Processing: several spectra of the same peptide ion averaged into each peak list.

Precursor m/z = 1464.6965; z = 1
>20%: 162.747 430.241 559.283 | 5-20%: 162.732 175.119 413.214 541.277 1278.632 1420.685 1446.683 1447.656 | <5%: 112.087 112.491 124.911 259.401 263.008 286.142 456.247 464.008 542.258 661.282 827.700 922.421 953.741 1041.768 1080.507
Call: GEVVASTFDEPASR
How sure: 99%
Alternatives: nothing close
Theoretical neutral mass: 1463.6892 Da | Matched intensity: 74% | Bond coverage: 8 of 13 | From protein: Transcription termination factor Rho (rho, P0AG30) | Organism: Escherichia coli
Fragment matches:
112.087,Imm-R-NH3
175.119,y1
286.142,b3
430.241,y4
456.247,b5
559.283,y5
922.421,y8
1080.507,y10
1278.632,y12
1446.683,precursor-H2O
1447.656,precursor-NH3

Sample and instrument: Taxon: Escherichia coli. The method of fragmentation was HCD.